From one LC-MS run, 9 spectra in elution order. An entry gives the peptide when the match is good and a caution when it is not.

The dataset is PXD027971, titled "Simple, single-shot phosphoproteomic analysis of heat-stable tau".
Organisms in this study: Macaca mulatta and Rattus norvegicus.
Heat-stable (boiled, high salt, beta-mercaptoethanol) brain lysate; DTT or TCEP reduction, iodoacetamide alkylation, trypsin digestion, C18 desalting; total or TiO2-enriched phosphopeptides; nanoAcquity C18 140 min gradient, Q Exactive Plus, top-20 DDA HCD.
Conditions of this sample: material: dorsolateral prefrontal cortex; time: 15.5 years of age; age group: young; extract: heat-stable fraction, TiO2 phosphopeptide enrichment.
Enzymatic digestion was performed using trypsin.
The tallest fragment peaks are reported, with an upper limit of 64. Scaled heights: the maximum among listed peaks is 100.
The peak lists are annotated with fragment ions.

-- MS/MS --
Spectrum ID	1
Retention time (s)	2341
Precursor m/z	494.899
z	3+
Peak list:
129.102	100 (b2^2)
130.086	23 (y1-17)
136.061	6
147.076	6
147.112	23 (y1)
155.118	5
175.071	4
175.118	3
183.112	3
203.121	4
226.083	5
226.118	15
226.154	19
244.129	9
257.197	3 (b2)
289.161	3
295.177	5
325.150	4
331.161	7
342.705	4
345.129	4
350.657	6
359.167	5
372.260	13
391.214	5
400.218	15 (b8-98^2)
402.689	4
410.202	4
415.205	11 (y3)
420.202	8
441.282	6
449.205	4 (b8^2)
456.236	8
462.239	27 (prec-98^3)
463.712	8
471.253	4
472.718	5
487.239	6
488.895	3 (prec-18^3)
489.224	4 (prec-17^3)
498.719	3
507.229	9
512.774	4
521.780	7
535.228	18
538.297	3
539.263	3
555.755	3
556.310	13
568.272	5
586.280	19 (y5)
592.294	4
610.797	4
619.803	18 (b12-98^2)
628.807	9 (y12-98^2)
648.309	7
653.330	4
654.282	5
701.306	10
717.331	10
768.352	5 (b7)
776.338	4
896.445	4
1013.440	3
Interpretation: KKS[+79.9663]LSGSEGNHMK (about even); else KKSLS[+79.9663]GSEGNHMK (less likely); else KKSLSGS[+79.9663]EGNHMK (less likely)
Too few site-determining ions to place the modification firmly.

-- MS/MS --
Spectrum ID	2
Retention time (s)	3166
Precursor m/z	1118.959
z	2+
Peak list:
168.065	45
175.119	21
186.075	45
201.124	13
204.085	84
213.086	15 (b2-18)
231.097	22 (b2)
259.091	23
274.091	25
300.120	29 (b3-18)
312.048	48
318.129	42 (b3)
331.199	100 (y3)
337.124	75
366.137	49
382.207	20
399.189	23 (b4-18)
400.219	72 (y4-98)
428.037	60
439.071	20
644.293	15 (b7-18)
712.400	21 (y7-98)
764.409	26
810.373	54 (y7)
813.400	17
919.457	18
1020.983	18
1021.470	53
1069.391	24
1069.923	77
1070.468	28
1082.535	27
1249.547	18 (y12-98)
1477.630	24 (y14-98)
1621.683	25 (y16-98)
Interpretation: TESVTSGPMSPEGS[+79.9663]PSKS[+79.9663]PSK (about even); else TESVTSGPMS[+79.9663]PEGSPSKS[+79.9663]PSK (about even)
Too few site-determining ions to place the modification firmly.

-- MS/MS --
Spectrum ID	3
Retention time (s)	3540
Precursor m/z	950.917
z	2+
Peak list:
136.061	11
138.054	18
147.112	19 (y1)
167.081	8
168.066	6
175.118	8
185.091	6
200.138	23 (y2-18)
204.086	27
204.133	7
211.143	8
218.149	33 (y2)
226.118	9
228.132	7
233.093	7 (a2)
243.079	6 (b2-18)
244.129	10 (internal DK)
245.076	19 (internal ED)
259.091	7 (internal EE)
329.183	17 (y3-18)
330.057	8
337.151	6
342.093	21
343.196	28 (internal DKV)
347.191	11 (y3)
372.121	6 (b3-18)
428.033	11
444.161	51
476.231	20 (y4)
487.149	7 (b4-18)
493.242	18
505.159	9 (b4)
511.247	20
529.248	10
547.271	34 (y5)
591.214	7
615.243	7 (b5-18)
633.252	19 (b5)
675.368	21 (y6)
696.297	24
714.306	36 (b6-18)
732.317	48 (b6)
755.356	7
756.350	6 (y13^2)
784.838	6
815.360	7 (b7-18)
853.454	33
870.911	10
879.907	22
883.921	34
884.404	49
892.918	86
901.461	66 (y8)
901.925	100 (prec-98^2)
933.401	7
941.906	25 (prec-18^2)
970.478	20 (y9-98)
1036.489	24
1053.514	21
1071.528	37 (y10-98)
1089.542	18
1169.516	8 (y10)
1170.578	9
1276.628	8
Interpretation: EMEDKVTS[+79.9663]PEKAEEAK (almost certain)
Order not fixed by the main ion series: E1-E3, T7-S8, P9-E10

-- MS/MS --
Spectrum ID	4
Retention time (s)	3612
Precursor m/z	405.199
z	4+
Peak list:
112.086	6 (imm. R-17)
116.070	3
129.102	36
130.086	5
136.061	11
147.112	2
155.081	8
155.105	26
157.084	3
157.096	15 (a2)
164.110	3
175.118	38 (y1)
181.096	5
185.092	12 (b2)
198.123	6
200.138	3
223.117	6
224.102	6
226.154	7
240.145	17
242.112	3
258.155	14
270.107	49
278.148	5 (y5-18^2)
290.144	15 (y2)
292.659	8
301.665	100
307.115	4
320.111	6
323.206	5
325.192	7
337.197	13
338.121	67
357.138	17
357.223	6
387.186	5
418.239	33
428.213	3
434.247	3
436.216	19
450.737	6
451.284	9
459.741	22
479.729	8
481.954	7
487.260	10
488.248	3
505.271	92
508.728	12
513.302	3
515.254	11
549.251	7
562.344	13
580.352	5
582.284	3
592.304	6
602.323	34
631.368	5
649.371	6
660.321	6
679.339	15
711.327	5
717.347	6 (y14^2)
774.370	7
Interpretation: SPSVQIDSGSSVPSDR (highly likely)
Order not fixed by the main ion series: S1-P2, S3-S14

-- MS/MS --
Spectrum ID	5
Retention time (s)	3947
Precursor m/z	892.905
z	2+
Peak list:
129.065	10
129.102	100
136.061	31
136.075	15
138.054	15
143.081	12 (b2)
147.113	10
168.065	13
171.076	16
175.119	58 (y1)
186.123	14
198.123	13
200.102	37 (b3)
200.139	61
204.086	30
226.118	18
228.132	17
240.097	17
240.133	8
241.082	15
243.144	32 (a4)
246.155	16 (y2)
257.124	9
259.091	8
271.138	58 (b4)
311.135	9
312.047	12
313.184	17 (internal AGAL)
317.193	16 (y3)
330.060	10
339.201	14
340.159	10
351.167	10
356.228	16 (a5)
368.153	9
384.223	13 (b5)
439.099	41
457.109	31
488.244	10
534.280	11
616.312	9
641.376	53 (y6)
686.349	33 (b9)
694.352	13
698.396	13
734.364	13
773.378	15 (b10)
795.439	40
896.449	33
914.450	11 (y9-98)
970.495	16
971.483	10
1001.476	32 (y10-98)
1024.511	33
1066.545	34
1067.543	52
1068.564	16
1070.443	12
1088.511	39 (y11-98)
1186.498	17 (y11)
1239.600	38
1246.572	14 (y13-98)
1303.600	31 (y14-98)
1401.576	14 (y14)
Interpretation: AAGALGSASSGS[+79.9663]M[+15.9949]PNLAAR (highly likely); else AAGALGSASS[+79.9663]GSM[+15.9949]PNLAAR (less likely)
Too few site-determining ions to place the modification firmly.
Order not fixed by the main ion series: G6-A8, G11-M13, P14-L16

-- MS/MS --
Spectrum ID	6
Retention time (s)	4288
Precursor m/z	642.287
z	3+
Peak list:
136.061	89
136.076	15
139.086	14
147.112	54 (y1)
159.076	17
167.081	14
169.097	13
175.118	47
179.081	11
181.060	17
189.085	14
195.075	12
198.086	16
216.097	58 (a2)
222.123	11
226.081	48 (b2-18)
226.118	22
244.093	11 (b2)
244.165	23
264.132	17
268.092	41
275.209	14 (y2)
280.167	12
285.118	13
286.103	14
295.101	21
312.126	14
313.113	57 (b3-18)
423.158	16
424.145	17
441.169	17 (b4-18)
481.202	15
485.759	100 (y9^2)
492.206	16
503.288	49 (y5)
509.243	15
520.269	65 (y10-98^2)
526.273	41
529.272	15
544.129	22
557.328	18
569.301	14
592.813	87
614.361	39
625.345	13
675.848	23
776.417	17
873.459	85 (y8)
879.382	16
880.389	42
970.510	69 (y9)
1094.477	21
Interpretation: ENSQLDTS[+79.9663]PPC[+57.0215]LGGNKK (more likely than not); else ENS[+79.9663]QLDTSPPC[+57.0215]LGGNKK (less likely)
Too few site-determining ions to place the modification firmly.

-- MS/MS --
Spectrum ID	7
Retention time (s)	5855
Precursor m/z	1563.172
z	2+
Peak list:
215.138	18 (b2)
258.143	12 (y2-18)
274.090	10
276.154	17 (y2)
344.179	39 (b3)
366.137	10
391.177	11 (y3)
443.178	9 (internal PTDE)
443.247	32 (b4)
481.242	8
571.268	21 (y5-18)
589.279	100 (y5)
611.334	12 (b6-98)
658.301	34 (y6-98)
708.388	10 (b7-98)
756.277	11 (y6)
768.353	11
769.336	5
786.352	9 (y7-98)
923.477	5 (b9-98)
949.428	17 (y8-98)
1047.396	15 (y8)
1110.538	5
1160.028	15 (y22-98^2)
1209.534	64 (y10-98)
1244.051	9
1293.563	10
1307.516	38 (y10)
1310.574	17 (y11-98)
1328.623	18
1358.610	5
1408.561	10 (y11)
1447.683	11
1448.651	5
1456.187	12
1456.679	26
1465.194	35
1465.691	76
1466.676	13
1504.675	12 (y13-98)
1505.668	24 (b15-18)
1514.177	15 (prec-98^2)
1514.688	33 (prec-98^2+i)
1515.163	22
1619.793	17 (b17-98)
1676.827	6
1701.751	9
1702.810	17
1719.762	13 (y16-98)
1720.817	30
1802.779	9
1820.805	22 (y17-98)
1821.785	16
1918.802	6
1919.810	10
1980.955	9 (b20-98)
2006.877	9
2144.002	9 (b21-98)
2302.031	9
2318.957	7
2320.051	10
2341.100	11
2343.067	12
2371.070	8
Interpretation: TLEVVS[+79.9663]PSQSVTGSAGHTPYYQS[+79.9663]PTDEK (highly likely); else TLEVVSPS[+79.9663]QSVTGSAGHTPYYQS[+79.9663]PTDEK (less likely)
Too few site-determining ions to place the modification firmly.
Order not fixed by the main ion series: T1-L2, V5-H17, P19-Y20, Y21-Q22, P24-T25, E27-K28

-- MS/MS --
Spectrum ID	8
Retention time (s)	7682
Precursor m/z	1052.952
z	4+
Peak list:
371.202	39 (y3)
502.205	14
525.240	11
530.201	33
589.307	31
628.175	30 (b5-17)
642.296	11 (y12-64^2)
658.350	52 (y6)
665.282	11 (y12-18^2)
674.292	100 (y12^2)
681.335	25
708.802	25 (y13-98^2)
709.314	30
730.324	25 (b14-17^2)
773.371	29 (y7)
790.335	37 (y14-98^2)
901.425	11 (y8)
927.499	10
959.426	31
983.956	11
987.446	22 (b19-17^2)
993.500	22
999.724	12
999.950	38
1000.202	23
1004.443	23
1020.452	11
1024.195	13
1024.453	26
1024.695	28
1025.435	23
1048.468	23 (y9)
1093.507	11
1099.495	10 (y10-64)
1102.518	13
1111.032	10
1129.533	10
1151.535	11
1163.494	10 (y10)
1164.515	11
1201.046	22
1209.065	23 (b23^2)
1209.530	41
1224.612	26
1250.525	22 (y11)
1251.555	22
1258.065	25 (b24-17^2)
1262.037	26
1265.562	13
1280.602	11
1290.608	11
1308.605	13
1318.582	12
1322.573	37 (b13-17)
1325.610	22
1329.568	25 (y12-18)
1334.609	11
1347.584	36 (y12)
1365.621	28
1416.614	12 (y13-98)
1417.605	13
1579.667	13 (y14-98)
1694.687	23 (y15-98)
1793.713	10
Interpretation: QS[+79.9663]PDHPTVGAGVLHITENGPTEVDYS[+79.9663]PSDM[+15.9949]QDSSLSHK (highly likely)
Order not fixed by the main ion series: Q1-V23, D24-S26, S33-L35, S36-K38

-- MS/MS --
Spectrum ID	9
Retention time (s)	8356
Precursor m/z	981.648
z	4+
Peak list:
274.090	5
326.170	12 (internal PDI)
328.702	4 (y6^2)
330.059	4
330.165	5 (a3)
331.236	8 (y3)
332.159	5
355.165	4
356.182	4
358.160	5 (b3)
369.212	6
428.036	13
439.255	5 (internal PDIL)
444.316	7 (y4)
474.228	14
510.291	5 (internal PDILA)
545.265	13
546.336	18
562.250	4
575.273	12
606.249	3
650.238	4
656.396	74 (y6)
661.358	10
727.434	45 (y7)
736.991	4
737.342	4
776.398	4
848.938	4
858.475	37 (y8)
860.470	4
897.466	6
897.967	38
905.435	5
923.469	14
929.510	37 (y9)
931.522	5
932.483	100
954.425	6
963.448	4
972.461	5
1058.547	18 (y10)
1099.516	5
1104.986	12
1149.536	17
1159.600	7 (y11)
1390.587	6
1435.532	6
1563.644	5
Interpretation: IDEPST[+79.9663]PYHSMMGDDEDAC[+57.0215]SDTETTEAMAPDILAK (less likely); else IDEPSTPYHS[+79.9663]MMGDDEDAC[+57.0215]SDTETTEAMAPDILAK (less likely); else IDEPS[+79.9663]TPYHSMMGDDEDAC[+57.0215]SDTETTEAMAPDILAK (less likely); else IDEPSTPYHSMMGDDEDAC[+57.0215]S[+79.9663]DTETTEAMAPDILAK (less likely)
Too few site-determining ions to place the modification firmly.